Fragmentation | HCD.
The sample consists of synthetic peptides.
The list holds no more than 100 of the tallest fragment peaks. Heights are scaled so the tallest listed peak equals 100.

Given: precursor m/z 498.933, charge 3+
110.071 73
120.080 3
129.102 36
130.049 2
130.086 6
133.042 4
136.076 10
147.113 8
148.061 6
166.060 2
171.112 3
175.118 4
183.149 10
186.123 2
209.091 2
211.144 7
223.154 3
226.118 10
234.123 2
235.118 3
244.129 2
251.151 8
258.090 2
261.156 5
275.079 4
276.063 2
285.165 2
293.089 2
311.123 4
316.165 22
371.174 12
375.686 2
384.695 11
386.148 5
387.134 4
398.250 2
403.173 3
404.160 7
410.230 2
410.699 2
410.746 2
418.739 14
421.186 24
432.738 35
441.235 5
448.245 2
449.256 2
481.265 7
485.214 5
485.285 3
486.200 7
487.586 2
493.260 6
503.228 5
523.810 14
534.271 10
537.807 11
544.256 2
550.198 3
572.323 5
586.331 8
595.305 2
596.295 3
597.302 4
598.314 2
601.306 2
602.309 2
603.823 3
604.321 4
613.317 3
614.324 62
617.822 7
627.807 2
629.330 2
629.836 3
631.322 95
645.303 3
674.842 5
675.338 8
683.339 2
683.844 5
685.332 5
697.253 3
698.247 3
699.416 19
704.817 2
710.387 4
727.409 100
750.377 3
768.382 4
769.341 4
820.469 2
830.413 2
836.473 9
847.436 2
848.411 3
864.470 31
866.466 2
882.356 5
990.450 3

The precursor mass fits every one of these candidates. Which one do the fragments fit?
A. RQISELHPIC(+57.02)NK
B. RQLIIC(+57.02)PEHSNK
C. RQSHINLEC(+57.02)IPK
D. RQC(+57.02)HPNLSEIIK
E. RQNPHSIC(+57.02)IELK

A fits best.

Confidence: 0.99
Fragment ions: 110.071 is immonium H | 129.102 is y1-H2O | 130.086 is y1-NH3 | 133.042 is immonium C(cam) | 147.113 is y1 | 183.149 is int. PI-CO | 211.144 is int. PI | 223.154 is int. LH-CO | 235.118 is int. HP | 244.129 is y2-NH3 | 251.151 is int. LH | 261.156 is y2 | 275.079 is int. C(+57.02)N | 285.165 is b2 | 316.165 is y5^2 | 371.174 is int. PIC(+57.02) | 384.695 is y6^2 | 398.250 is b3 | 403.173 is y3-H2O | 404.160 is y3-NH3 | 421.186 is y3 | 432.738 is b7^2 | 441.235 is y7^2 | 481.265 is b8^2 | 485.214 is int. PIC(+57.02)N | 485.285 is b4 | 493.260 is precursor-NH3^3 | 534.271 is y4 | 537.807 is b9^2 | 586.331 is a5 | 597.302 is b5-NH3 | 614.324 is b5 | 617.822 is b10^2 | 631.322 is y5 | 674.842 is b11^2 | 675.338 is b11^2 iso1 | 699.416 is a6 | 710.387 is b6-NH3 | 727.409 is b6 | 768.382 is y6 | 836.473 is a7 | 847.436 is b7-NH3 | 864.470 is b7